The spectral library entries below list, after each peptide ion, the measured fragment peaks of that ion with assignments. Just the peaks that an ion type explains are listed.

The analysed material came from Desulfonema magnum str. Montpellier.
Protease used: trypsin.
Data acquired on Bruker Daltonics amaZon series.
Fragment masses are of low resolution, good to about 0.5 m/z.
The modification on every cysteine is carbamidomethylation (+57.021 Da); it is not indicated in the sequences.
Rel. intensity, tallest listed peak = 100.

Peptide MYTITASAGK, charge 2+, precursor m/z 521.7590
(267.0 11) <a2>
(295.0 13) <b2>
(362.3 2) <y4>
(396.1 3) <b3>
(491.3 5) <b4-H2O>
(512.9 100) <parent-H2O++>
(534.3 3) <y6>
(592.3 1) <b5-H2O>
(647.5 3) <y7>
(648.4 2) <y7 isotope>
(663.3 1) <b6-H2O>
(730.5 10) <y8-H2O>
(748.5 20) <y8>
(911.5 3) <y9>
(912.6 2) <y9 isotope>
Posterior probability: 99%

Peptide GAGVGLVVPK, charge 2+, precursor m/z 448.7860
(129.0 19) <b2>
(244.1 48) <y2>
(257.0 38) <a4>
(285.1 35) <b4>
(342.3 6) <b5>
(343.2 37) <y3>
(384.8 26) <y8++>
(442.4 16) <y4>
(536.3 9) <b7-H2O>
(555.5 22) <y5>
(612.5 100) <y6>
(653.4 50) <b8>
(768.5 14) <y8>
Posterior probability: 99%

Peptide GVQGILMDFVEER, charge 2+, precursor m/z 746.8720
(304.0 62) <y2>
(433.5 76) <y3>
(455.2 37) <b5>
(532.2 23) <y4>
(568.4 50) <b6>
(668.8 52) <y11++>
(699.5 65) <b7>
(737.9 100) <parent-H2O++>
(794.4 54) <y6>
(925.6 69) <y7>
(961.6 48) <b9>
(1038.5 60) <y8>
(1060.6 77) <b10>
Posterior probability: 99%

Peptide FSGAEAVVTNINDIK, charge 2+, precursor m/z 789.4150
(492.2 7) <b5>
(563.3 22) <b6>
(644.3 26) <y12++ or b7-H2O>
(662.4 34) <b7>
(716.5 54) <y6>
(743.5 10) <b8-H2O>
(761.5 65) <b8>
(780.8 100) <parent-H2O++>
(817.5 52) <y7>
(834.5 16) <a9>
(844.5 26) <b9-H2O>
(862.4 15) <b9>
(916.6 67) <y8>
(1015.6 9) <y9>
(1086.8 17) <y10>
(1318.8 7) <b13>
(1431.0 28) <y14>
Posterior probability: 99%

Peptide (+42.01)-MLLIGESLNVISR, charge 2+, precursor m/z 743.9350
(175.0 50) <y1>
(262.0 46) <y2>
(287.4 27) <b2>
(375.3 33) <y3>
(588.4 26) <y5>
(788.5 63) <y7>
(917.5 17) <y8>
(1225.9 100) <b11>
(1314.0 54) <y12>
Posterior probability: 99%